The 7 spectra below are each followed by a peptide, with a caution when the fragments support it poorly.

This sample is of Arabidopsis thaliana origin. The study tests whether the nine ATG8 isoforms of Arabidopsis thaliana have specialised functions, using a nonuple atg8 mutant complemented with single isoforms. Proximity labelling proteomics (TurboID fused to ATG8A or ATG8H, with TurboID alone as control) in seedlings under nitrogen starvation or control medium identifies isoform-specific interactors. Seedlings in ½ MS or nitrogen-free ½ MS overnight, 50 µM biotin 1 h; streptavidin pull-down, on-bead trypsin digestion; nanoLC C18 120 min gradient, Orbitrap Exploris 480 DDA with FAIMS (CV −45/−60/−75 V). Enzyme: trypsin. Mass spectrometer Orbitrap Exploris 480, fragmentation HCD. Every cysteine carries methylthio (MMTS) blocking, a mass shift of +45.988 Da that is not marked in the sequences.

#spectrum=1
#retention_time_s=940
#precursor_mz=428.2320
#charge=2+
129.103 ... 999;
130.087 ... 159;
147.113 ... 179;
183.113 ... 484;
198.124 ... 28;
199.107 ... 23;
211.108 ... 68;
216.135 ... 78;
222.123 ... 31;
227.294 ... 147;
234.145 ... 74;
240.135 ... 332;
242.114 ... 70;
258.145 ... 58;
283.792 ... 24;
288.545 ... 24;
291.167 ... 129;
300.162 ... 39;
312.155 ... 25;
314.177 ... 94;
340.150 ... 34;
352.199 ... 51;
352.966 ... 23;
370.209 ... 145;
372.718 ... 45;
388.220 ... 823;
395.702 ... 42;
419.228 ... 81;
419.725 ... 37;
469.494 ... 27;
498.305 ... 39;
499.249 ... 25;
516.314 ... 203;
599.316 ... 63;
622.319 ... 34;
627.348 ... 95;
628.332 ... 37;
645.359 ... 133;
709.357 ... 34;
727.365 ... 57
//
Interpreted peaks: y1 +K at 147.113, y2 +S at 234.145, y3 +G at 291.167, y4 +P at 388.220, y5 +K at 516.314, y6 +E at 645.359, y7++ +V at 372.718, b2 +(pyro)-EV at 211.108, b3 +E at 340.150, b6 +KPG at 622.319, b7 +S at 709.357, y1-H2O at 129.103, y1-NH3 at 130.087, y2-H2O at 216.135, y4-H2O at 370.209, y5-H2O at 498.305, y6-H2O at 627.348, y6-NH3 at 628.332, y6-H2O++ at 314.177, a2 at 183.113, a3 at 312.155, p-H2O++ at 419.228, p-NH3++ at 419.725, internal EK-H2O at 240.135, internal PGS at 242.114, internal EK at 258.145
Peptide: (pyro)-EVEKPGSK (90%)
Intensity explained: 88%; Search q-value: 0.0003

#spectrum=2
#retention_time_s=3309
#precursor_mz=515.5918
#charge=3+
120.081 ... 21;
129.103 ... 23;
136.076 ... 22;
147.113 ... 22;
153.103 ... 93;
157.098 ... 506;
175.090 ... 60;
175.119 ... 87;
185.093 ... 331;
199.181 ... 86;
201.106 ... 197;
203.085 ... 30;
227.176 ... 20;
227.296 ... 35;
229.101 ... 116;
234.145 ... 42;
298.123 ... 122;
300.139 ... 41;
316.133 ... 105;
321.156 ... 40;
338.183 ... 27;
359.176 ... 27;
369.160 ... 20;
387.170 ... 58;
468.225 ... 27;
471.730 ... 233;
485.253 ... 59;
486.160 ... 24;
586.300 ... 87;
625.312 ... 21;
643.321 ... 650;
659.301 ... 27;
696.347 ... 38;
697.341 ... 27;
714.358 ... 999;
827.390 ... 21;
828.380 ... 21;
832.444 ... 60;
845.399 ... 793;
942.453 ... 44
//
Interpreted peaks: y1 +K at 147.113, y2 +S at 234.145, y3++ +D at 175.090, y8 at 832.444, y9++ +H at 485.253, y13++ at 659.301, b2 +LI at 227.176, y1-H2O at 129.103, a2 at 199.181
Peptide: LIACGAHPVTVSDSK picked at isotope +1 (75%) or none of these (25%)

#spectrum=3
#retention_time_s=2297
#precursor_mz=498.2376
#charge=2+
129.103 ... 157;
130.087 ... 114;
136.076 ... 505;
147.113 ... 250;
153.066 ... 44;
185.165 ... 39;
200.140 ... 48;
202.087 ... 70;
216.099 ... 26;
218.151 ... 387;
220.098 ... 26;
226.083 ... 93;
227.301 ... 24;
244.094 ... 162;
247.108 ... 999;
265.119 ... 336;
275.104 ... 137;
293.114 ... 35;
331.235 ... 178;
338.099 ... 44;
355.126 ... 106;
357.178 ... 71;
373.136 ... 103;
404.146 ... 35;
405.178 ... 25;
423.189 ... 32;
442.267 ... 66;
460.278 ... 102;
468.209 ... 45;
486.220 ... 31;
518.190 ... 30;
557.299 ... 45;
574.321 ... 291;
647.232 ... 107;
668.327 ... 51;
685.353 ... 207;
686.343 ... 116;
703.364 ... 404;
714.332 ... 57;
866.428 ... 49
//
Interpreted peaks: y1 +K at 147.113, y2 +A at 218.151, y3 +I at 331.235, y4 +E at 460.278, b2 +QD at 244.094, y1-H2O at 129.103, y1-NH3 at 130.087, y2-H2O at 200.140, y4-H2O at 442.267, b2-H2O at 226.083, b4-H2O at 518.190, b5-H2O at 647.232, a2 at 216.099, Imm-Y at 136.076
Peptide: QDYEEIAK (95%)
Intensity explained: 39%; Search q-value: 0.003

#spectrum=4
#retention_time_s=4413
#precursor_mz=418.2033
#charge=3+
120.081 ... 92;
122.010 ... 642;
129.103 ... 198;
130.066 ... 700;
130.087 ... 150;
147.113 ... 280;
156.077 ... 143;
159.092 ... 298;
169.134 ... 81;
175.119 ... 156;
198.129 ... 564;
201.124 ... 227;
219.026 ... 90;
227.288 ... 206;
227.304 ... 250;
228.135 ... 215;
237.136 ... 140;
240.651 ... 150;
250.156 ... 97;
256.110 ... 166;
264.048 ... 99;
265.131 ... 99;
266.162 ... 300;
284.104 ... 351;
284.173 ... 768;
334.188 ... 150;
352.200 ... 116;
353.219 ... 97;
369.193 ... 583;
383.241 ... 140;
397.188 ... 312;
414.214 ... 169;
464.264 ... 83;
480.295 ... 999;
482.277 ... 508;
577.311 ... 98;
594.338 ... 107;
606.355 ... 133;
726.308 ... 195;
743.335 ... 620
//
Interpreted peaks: none
Peptide: no peptide assigned

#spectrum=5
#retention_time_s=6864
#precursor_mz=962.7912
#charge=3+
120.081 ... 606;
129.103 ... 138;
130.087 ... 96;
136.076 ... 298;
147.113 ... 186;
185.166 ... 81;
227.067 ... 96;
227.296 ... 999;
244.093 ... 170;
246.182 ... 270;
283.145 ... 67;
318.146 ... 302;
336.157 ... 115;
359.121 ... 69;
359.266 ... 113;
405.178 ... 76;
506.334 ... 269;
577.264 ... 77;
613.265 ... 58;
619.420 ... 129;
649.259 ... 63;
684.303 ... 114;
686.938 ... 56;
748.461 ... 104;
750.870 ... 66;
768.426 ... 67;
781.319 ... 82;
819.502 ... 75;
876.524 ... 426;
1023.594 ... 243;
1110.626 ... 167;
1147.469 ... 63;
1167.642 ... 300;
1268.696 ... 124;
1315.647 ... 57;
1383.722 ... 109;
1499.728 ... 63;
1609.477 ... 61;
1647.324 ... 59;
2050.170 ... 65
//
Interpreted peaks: y1 +K at 147.113, y2 +V at 246.182, y3 +I at 359.266, y4 +F at 506.334, y5 +I at 619.420, y6 +E at 748.461, y7 +A at 819.502, y8 +G at 876.524, y9 +F at 1023.594, y10 +S at 1110.626, y11 +G at 1167.642, y12 +T at 1268.696, y13 +D at 1383.722, b3 +STF at 336.157, b5 +YN at 613.265, b6 +A at 684.303, b10 at 1147.469, y1-H2O at 129.103, y1-NH3 at 130.087, b3-H2O at 318.146, b7-NH3 at 781.319, internal NE at 244.093, internal DQD at 359.121, internal FGAE at 405.178, Imm-F at 120.081, Imm-Y at 136.076
Peptide: STFYNANEGYLDQDTGSFGAEIFIVK (99%)
Intensity explained: 71%; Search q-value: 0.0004

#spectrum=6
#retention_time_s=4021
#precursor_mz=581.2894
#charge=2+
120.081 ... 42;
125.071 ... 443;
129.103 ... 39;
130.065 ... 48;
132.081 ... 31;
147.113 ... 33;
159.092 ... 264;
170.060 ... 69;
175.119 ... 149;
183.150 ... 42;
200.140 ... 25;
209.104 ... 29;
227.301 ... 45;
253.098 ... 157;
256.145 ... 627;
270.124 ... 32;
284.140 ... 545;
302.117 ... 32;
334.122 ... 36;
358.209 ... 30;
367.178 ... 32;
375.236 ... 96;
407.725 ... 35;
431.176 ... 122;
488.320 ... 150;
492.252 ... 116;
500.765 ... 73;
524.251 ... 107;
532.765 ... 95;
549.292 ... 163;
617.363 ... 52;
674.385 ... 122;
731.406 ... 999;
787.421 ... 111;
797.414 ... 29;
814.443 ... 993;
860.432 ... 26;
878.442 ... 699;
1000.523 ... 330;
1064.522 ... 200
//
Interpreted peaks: y1 +R at 175.119, y3 +SL at 375.236, y4 +I at 488.320, y5 +E at 617.363, y6 +G at 674.385, y7 +G at 731.406, y8 +M(ox) at 878.442, y9 +W at 1064.522, y9++ at 532.765, b2 +PW at 284.140, b3 +M(ox) at 431.176, y3-NH3 at 358.209, y8-CH4SO at 814.443, y8-H2O at 860.432, y9-CH4SO at 1000.523, y9-CH4SO++ at 500.765, y9-NH3++ at 524.251, b3-CH4SO at 367.178, a2 at 256.145, p-CH4SO++ at 549.292, internal WM(ox) at 334.122, Imm-W at 159.092
Peptide: PWM(ox)GGEISLR (99%)
Intensity explained: 81%; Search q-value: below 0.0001

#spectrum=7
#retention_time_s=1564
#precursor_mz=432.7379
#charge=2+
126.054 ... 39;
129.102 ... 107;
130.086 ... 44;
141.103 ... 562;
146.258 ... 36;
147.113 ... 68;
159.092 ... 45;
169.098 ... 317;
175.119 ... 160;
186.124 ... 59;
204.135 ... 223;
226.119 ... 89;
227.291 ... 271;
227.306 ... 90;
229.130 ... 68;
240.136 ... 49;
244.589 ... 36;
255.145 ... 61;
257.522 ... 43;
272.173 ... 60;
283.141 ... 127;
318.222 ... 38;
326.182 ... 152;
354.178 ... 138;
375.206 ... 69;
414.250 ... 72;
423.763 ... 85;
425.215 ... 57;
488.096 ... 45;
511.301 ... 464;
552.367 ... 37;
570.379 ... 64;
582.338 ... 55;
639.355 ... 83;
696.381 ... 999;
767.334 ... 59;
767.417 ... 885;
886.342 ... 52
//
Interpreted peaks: y1 +R at 175.119, y2 +P at 272.173, y4 +AA at 414.250, y5 +P at 511.301, y6 +A at 582.338, y7 +G at 639.355, y8 +G at 696.381, y9 +A at 767.417, b2 +PA at 169.098, b3 +G at 226.119, b4 +G at 283.141, b5 +A at 354.178, y2-NH3 at 255.145, y3-NH3 at 326.182, a2 at 141.103, internal APA at 240.136
Peptide: PAGGAPAAPR (90%)
Intensity explained: 72%